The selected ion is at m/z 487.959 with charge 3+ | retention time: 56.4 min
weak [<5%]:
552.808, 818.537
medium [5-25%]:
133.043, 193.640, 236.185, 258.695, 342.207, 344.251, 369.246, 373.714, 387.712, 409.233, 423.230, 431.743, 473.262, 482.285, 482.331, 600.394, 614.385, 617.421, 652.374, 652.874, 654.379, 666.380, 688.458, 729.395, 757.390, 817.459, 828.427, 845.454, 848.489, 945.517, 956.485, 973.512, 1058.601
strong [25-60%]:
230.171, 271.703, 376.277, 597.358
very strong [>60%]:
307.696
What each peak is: 307.70 b3 2+, 376.28 y1, 597.36 b3-NH3, 230.17 whole tag, 600.39 y3-NH3, 614.39 b3, 757.39 b4-NH3, 193.64 b1 2+, 617.42 y3, 387.71 b4 2+, 133.04 imm C(cam), 973.51 b6, 848.49 y5, 817.46 a5, 482.33 b2-NH3, 828.43 b5-NH3, 845.45 b5, 945.52 a6, 688.46 y4, 423.23 b5 2+, 956.49 b6-NH3, 482.29 p-NH3 3+
Sequence: [+229.1629]-RLDC[+57.0215]AQLK[+229.1629]
Match probability: 0.99
Could also be: nothing close
Modified residues: a TMT 6/10/11-plex tag on the N-terminus, carbamidomethylation on C4 and a TMT 6/10/11-plex tag on K8 | Elemental formula: C57[13C]8H114N16[15N]2O17S | Share of listed intensity explained: 70% | Protein: 2',3'-cyclic-nucleotide 3'-phosphodiesterase (Cnp, P16330) | Neutral mass: 1460.855 Da | Peptide ends: one end was not made by the enzyme | Residues whose order the peaks leave open: L2-D3

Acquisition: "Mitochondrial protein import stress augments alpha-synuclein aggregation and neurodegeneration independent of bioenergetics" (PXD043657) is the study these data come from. The sample was taken from Mus musculus. Recorded for this sample: material: spinal cord, Triton X-100 insoluble fraction; extract: 0.5% Triton X-100 insoluble fraction. The enzyme used for digestion was trypsin. Instrument | Orbitrap Fusion Lumos.